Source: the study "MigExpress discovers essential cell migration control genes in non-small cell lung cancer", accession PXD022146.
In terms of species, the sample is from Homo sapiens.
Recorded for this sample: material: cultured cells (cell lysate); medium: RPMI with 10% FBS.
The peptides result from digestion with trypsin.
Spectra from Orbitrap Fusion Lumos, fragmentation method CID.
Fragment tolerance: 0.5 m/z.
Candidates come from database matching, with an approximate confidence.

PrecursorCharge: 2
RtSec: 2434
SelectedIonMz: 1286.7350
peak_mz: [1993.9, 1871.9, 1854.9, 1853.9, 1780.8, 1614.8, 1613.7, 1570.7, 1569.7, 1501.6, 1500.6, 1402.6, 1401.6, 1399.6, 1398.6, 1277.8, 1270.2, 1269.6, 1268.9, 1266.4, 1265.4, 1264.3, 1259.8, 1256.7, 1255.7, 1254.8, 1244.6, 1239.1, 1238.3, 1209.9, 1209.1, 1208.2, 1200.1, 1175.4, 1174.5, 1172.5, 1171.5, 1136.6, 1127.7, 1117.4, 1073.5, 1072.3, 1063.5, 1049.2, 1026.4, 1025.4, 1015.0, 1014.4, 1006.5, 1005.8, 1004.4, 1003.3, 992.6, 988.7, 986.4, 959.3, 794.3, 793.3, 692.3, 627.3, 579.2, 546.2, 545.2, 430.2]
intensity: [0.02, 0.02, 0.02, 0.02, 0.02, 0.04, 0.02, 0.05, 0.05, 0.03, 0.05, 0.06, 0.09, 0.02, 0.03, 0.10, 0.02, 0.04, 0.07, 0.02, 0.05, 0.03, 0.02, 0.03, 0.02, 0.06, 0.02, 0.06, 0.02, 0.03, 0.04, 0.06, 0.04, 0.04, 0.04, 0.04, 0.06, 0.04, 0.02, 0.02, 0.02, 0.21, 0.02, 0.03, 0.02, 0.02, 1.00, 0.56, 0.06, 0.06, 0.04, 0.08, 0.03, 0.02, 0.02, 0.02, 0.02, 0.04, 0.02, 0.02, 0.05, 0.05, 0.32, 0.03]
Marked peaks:
430.2	b2
545.2	b3
546.2	b3 isotope
579.2	y4
692.3	y5
793.3	y6
794.3	y6 isotope
959.3	b5
986.4	y8-NH3
1003.3	y8
1004.4	y8 isotope
1015.0	y16²⁺
1072.3	y17²⁺ or b6
1117.4	y9
1136.6	y18²⁺
1171.5	b7
1172.5	b7 isotope
1174.5	y10
1175.4	y10 isotope
1256.7	a8
1277.8	p-H2O²⁺
1398.6	b9
1399.6	b9 isotope
1401.6	y12
1402.6	y12 isotope
1500.6	y13
1501.6	y13 isotope
1569.7	b11
1570.7	b11 isotope
1613.7	y14
Proposed sequence: [+229.1629]-AEN[+0.9840]GK[+229.1629]LVINGNPITIFQER (confidence 98%)
Modified residues: a TMT 6/10/11-plex tag on the N-terminus, deamidation on N3 and a TMT 6/10/11-plex tag on K5
Elemental formula: C109[13C]8H192N28[15N]2O34
Precursor error: +5.0 ppm
Share of listed intensity explained: 63%
Cleavages seen: 12 of 18
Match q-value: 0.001
Protein match: Glyceraldehyde-3-phosphate dehydrogenase (GAPDH, P04406)
Protein positions: 62-80
Stretches of unproven order: G4-K5, I8-N9, P12-I13, F16-R19